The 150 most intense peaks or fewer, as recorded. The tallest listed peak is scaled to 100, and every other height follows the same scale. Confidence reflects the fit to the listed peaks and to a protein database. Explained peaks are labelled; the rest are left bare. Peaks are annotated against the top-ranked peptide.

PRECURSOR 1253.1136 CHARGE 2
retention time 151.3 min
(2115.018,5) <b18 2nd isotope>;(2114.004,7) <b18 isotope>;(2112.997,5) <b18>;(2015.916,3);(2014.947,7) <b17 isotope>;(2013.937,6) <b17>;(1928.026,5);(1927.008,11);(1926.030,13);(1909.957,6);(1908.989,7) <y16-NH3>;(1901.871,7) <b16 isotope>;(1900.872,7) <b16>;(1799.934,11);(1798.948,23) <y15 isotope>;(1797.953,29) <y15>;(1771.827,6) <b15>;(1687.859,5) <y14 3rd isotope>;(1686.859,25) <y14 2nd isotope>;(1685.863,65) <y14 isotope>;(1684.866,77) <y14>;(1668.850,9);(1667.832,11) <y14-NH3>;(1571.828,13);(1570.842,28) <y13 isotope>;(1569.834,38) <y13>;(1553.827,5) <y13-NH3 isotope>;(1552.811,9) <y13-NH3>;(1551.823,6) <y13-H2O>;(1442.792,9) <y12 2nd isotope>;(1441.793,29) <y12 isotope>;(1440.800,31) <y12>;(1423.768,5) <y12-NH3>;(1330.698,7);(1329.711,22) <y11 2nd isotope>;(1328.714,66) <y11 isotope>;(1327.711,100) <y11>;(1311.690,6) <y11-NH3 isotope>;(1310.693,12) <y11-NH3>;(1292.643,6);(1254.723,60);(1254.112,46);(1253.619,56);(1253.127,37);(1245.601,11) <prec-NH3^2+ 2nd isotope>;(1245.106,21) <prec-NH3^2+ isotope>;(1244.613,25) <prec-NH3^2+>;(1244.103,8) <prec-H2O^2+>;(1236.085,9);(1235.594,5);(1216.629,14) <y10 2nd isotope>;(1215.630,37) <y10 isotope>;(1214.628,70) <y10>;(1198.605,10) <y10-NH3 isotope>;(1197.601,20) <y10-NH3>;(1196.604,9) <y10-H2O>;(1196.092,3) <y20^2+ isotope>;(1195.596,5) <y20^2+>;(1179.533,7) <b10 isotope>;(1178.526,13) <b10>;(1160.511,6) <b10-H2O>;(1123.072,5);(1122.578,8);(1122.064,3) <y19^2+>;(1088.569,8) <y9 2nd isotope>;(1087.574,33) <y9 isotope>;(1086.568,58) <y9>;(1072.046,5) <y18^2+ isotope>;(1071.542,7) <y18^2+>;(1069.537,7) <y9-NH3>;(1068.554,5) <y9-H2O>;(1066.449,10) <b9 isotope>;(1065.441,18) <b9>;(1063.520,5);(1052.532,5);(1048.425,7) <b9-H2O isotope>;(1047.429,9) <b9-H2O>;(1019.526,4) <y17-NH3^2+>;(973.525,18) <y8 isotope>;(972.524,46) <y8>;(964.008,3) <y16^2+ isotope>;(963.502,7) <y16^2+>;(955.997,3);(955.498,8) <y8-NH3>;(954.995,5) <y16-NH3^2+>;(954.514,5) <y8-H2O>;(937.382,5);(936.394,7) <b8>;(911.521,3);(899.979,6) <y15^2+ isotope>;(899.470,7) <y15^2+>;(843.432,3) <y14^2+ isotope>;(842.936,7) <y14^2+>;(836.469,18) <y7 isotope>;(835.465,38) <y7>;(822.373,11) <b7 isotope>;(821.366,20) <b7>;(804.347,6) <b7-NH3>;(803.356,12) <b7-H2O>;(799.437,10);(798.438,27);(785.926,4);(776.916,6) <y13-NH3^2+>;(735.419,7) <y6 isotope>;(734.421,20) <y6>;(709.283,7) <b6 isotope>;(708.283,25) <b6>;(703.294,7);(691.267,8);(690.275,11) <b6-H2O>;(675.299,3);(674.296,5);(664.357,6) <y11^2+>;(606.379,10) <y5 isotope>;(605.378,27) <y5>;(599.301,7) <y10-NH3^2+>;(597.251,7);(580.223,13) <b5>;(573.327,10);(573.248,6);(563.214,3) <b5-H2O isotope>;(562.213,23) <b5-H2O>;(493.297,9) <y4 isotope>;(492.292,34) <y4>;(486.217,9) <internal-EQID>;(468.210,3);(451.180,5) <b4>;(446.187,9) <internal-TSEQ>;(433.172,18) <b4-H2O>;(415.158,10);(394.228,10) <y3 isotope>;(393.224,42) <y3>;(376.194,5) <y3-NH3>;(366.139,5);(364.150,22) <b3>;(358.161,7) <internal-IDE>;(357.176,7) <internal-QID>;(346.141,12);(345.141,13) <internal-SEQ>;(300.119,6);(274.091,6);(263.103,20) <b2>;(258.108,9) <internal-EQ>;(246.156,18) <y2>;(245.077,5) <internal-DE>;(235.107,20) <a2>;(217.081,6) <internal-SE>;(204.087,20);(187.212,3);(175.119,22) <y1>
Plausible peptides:
  DFTSEQIDEILQNHTEIVFAR, 99%
PTMs: none
Molecular formula: C110H169N29O38
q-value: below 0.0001
From protein: Sodium/potassium-transporting ATPase subunit alpha-3 (Atp1a3, Q6PIC6)

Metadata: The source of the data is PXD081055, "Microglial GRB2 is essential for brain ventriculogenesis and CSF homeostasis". The origin of the sample is Mus musculus. Sample conditions: material: whole brain; genotype: wild type (Grb2 fl/fl control). Proteolytic enzyme: trypsin. Setup: Q Exactive Plus, HCD.